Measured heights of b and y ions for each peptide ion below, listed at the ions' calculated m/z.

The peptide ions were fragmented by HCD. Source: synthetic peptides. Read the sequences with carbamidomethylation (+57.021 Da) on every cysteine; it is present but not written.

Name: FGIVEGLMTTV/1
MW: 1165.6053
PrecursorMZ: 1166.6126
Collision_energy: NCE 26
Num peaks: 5
603.314 63 b6+
716.398 86 b7+
847.438 100 b8+
948.486 52 b9+
1049.534 31 b10+

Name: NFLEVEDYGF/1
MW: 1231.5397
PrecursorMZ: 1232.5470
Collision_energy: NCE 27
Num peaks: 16
166.086 1 y1+
223.108 3 y2+
262.119 43 b2+
375.203 69 b3+
386.171 7 y3+
501.198 4 y4+
504.245 100 b4+
603.314 36 b5+
630.241 5 y5+
729.309 8 y6+
732.356 14 b6+
847.383 24 b7+
858.352 3 y7+
971.436 2 y8+
1010.447 11 b8+
1067.468 6 b9+

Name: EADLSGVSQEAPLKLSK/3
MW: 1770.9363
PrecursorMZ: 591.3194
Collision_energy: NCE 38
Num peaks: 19
147.113 50 y1+
201.087 17 b2+
234.145 47 y2+
316.114 26 b3+
343.234 13 y6++
347.229 38 y3+
378.753 5 y7++
475.324 30 y4+
507.303 4 y9++
550.819 31 y10++
588.408 9 y5+
628.864 7 y12++
672.380 15 y13++
685.461 100 y6+
756.498 56 y7+
885.540 57 y8+
1013.599 10 y9+
1100.631 38 y10+
1343.753 4 y13+

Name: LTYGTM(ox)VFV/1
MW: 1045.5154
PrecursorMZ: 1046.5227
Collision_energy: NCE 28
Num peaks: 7
265.155 23 y2+
511.258 39 y4+
612.306 22 y5+
683.307 87 b6+
782.375 100 b7+
832.391 67 y7+
929.444 43 b8+

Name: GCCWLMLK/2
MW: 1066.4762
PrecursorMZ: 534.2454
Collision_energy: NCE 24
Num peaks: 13
147.113 22 y1+
218.059 35 b2+
260.197 15 y2+
378.090 11 b3+
391.237 27 y3+
425.719 14 y6++
504.321 11 y4+
505.735 22 y7++
677.253 7 b5+
690.401 32 y5+
808.294 3 b6+
850.431 100 y6+
921.378 5 b7+

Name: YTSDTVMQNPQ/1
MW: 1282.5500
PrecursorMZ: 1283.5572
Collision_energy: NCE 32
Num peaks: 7
244.129 100 y2+
358.172 18 y3+
467.177 13 b4+
568.225 13 b5+
667.293 21 b6+
926.392 10 b8+
1040.435 11 b9+

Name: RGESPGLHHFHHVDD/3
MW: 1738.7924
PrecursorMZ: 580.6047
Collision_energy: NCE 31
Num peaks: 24
249.072 12 y2+
343.172 4 b3+
348.140 7 y3+
417.714 18 b8++
430.204 5 b4+
453.696 20 y7++
485.199 28 y4+
486.244 28 b9++
522.226 11 y8++
559.778 23 b10++
584.279 16 b6+
622.258 14 y5+
628.308 100 b11++
696.837 42 b12++
697.363 68 b7+
746.371 3 b13++
769.326 13 y6+
792.353 1 y14++
834.422 39 b8+
906.385 16 y7+
971.481 3 b9+
1043.444 3 y8+
1118.549 7 b10+
1255.608 1 b11+

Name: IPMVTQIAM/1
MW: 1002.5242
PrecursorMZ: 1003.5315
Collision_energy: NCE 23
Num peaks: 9
342.185 2 b3+
441.253 9 b4+
542.301 8 b5+
563.286 6 y5+
662.354 2 y6+
670.359 48 b6+
783.443 100 b7+
854.480 55 b8+
890.447 7 y8+

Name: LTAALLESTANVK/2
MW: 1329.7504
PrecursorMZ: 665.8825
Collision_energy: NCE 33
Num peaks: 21
147.113 13 y1+
215.139 29 b2+
246.181 7 y2+
286.176 18 b3+
357.213 53 b4+
360.224 19 y3+
431.261 14 y4+
470.297 21 b5+
487.779 1 y9++
532.309 13 y5+
558.817 1 y11++
583.381 3 b6+
619.341 46 y6+
712.424 1 b7+
748.384 80 y7+
861.468 100 y8+
974.552 52 y9+
1045.589 28 y10+
1116.626 36 y11+
1184.652 1 b12+
1217.674 6 y12+